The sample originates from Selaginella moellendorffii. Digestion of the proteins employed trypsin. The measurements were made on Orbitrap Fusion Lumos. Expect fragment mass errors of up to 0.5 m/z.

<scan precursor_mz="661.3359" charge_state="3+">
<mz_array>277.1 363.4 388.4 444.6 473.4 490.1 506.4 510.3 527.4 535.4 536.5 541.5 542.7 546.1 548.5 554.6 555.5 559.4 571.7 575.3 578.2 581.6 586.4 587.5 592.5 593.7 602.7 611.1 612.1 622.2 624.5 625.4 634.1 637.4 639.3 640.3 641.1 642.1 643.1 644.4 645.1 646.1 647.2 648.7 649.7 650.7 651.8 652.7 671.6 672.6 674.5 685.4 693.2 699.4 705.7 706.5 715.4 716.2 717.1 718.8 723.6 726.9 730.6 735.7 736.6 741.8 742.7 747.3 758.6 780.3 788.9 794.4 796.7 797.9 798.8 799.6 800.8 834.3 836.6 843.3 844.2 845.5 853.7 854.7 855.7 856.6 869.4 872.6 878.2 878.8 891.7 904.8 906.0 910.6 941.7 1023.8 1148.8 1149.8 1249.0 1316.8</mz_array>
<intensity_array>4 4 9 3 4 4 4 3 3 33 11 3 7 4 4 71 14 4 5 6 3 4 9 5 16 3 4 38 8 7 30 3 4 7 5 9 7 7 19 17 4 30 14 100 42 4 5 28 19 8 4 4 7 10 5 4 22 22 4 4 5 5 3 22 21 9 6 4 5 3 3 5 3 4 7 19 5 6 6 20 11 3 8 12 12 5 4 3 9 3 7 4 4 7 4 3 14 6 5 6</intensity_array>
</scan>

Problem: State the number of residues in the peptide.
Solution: Number of residues: 18.

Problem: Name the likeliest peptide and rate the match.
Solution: VEDEIGGVYEGVSIFNVR
Certainty: 0.99
Runners-up: none

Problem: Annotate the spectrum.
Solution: {"388.4": "y3 +NVR", "535.4": "y4 +F", "648.7": "y5 +I", "735.7": "y6 +S", "891.7": "y8 +GV", "592.5": "y10++ +YE", "642.1": "y11++ +V", "473.4": "b4", "586.4": "b5 +I", "799.6": "b8 +GGV", "1148.8": "b11 +YEG", "624.5": "b12++ +V", "536.5": "y4 M+1", "649.7": "y5 M+1", "1149.8": "b11 M+1"}